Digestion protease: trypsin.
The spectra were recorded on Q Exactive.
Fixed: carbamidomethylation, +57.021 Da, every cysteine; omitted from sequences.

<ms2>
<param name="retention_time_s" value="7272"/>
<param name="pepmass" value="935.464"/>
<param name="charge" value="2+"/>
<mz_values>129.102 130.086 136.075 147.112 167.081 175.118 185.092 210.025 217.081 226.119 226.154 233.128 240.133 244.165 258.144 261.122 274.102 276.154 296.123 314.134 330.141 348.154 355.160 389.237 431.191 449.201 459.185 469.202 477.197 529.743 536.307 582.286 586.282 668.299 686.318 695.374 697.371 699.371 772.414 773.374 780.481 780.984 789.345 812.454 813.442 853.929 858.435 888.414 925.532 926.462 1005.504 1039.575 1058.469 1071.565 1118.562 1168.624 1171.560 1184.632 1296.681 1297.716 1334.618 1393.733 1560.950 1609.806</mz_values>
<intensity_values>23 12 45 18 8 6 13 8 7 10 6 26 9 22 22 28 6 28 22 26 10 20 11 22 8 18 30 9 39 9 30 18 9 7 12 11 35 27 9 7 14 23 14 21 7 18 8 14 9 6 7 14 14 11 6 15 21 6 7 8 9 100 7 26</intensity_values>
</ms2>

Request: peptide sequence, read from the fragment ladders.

The precursor sits at m/z 935.464 with charge 2+, so the neutral mass is 1868.913 Da.

The y series goes from the C-terminus, and its starting value is water plus a proton (19.018):
y1 147.112: +128.094 = K
y2 276.154: +129.042 = E
y3 389.237: +113.083 = L/I
y4 536.307: +147.070 = F
y5 699.371: +163.064 = Y
y6 812.454: +113.083 = L/I
y7 925.532: +113.078 = L/I
y8 1039.575: +114.043 = N
y9 1168.624: +129.049 = E
y10 1296.681: +128.057 = Q
y11 1393.733: +97.052 = P
y13 1609.806: +216.073 = a gap that fits D + T, or E + S (order open)
Whole peptide (MH+) minus the last y ion: 260.11 = a gap that fits L/I + M(+15.99), or P + Y (order open)

b ladder (N-terminus first), start = proton (1.007):
b2 261.122: +260.115 = a gap that fits L/I + M(+15.99), or P + Y (order open)
b3 348.154: +87.032 = S
b4 477.197: +129.043 = E
b? 1058.469: +581.272 = an unresolved gap
b? 1171.560: +113.091 = L/I
b? 1334.618: +163.058 = Y

Combined: [gap 260.115]SEPQENLLYFLEK. These steps give only the mass of each gap. Read L as L or I.

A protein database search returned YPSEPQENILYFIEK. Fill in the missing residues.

YP accounts for the 260.115 gap (calc. 260.116).
Its calculated mass is 1868.920 Da, and the precursor gives 1868.913.

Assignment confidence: 99%
Interpreted peaks:
129.102  y1-H2O
130.086  y1-NH3
136.075  imm. Y
147.112  y1
167.081  int. PS-H2O
185.092  int. PS
217.081  int. SE
226.119  int. PQ
233.128  a2
258.144  y2-H2O
261.122  b2
276.154  y2
296.123  int. PSE-H2O
314.134  int. PSE
330.141  b3-H2O
348.154  b3
355.160  int. EPQ
389.237  y3
449.201  a4
459.185  b4-H2O
469.202  int. PQEN
477.197  b4
536.307  y4
582.286  int. PQENI
695.374  int. PQENIL
697.371  y11++
699.371  y5
812.454  y6
853.929  y14++
925.532  y7
926.462  parent-H2O++
1039.575  y8
1058.469  b9
1168.624  y9
1171.560  b10
1296.681  y10
1334.618  b11
1393.733  y11
1609.806  y13